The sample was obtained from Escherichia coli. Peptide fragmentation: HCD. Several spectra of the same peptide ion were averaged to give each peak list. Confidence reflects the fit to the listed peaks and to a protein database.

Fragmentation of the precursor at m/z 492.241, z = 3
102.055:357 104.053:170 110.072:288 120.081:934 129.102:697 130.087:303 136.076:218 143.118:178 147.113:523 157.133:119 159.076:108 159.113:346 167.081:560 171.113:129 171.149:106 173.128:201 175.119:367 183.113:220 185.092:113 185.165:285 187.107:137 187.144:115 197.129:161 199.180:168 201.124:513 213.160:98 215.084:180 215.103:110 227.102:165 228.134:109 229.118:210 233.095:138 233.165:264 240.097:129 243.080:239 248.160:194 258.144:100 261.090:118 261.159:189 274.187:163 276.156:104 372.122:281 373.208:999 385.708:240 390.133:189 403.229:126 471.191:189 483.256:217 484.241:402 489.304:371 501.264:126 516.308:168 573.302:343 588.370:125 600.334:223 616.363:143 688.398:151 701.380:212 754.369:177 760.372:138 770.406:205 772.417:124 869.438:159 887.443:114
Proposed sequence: EMEVVDATVQPEK
ID confidence: 0.99
Modified residues: none
Calculated mass: 1473.7021 Da
Matched intensity: 40%
Protein: Uncharacterized lipoprotein YceB (yceB, P0AB26)
Protein positions: 115-127
Fragment annotation: y3 (373.208) | y1-18 (129.102) | y1 (147.113) | y4-17 (484.241) | a1 (102.055) | y1-17 (130.087) | b3-18 (372.122) | b2-18 (243.080) | y5 (600.334) | y4-18 (483.256) | y6 (701.380) | b4-18 (471.191) | b3 (390.133) | imm(M) (104.053) | y8-18 (869.438) | a2 (233.095) | y3^2+ (187.107) | y4 (501.264) | y7 (772.417) | b2 (261.090) | y8 (887.443) | y2 (276.156) | y2-18 (258.144)